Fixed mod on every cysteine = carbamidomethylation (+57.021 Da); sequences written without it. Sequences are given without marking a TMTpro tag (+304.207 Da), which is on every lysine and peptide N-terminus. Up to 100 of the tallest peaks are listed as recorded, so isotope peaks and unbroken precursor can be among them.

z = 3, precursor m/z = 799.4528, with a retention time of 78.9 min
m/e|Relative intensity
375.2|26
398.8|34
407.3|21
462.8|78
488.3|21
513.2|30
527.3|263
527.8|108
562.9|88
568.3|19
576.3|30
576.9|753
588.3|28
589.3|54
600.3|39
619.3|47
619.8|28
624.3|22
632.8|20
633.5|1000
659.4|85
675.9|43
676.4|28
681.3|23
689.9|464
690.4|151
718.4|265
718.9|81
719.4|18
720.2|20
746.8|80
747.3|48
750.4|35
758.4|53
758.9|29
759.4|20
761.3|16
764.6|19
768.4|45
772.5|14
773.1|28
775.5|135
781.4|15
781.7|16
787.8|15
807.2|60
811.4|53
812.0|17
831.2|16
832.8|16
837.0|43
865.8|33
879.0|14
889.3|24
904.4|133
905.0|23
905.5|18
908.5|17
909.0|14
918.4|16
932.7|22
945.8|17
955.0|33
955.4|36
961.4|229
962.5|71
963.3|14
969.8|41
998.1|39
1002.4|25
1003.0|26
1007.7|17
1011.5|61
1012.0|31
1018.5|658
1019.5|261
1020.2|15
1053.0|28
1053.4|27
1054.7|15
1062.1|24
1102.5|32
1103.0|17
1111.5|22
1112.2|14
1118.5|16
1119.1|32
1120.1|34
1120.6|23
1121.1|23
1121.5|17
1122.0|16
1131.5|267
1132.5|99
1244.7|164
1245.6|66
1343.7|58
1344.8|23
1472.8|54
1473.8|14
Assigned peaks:
y_3 375.2
b_6^2 462.8
y_4 488.3
b_7^2 527.3
b_8^2 576.9
b_3 588.3
y_5 589.3
b_9^2 633.5
b_4 659.4
b_10^2 689.9
y_6 718.4
b_11^2 718.9
y_7-17 758.4
y_7 775.5
b_13^2 811.4
y_8 904.4
b_16^2 955.0
y_9 961.4
y_9+i 962.5
y_10 1018.5
y_10+i 1019.5
b_18^2 1062.1
y_11 1131.5
y_11+i 1132.5
y_12 1244.7
y_12+i 1245.6
y_13 1343.7
y_13+i 1344.8
y_14 1472.8
y_14+i 1473.8
Likeliest peptide: GLLAHQEVLLGGEGETLTVR
Confidence: 99%
Runners-up: none found
Formula: C99[13C]7H179N27[15N]2O33 | Error: -1.2 ppm | Matched intensity: 72% | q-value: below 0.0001 | Organism: Streptomyces formicae | Observed mass: 2395.337 Da | Residues whose order the peaks leave open: G1-L3, H5-Q6, V19-R20

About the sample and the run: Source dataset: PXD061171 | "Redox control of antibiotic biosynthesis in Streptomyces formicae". The analysed material came from Streptomyces formicae. The study examines how the formicamycin biosynthetic gene cluster in Streptomyces formicae is regulated by its pathway-specific regulators, including the redox-sensitive MarR-family repressor ForJ. Whole-cell proteomics compared wild type with a forJ deletion mutant grown on solid medium, using TMT16plex multiplexing with high-pH reversed-phase fractionation. The sample: material: whole-cell biomass; medium: SFM agar; time: 5 days growth. The protease used was trypsin. The spectra come from Orbitrap Eclipse, and fragmentation was by CID. Expect fragment mass errors of up to 0.5 m/z.